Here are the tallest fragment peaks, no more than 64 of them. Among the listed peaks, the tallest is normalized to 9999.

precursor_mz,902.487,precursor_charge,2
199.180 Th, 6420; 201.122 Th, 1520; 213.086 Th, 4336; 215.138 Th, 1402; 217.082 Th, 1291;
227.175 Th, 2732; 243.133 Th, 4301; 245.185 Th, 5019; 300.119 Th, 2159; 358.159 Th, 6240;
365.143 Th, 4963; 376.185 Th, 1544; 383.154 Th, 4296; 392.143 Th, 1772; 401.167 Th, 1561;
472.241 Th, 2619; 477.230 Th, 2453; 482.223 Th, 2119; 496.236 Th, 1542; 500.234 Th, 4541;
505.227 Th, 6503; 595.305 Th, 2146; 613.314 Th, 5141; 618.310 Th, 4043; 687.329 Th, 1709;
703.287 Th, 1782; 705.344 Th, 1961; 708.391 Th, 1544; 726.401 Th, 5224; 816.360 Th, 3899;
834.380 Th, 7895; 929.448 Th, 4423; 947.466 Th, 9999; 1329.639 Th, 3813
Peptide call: IEDFLSELPDSTVLLL, secure
Modifications: none
Calculated monoisotopic mass: 1802.9553 Da
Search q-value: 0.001
Precursor neutral mass: 1802.959 Da
Order taken from the database: I1-E2, P9-L14
Assigned peaks: internal-LS (201.122) | internal-PD (213.086) | a2 (215.138) | internal-SE (217.082) | y2-H2O (227.175) | b2 (243.133) | y2 (245.185) | internal-PDS (300.119) | b3 (358.159) | internal-DFL (376.185) | internal-EDF (392.143) | internal-PDST (401.167) | a4 (477.230) | internal-PDSTV (500.234) | b4 (505.227) | internal-PDSTVL (613.314) | b5 (618.310) | b6-H2O (687.329) | b6 (705.344) | b7 (834.380) | b8-H2O (929.448) | b8 (947.466)

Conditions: The peptides come from proteins digested with trypsin. Analysis was carried out on Q Exactive Plus.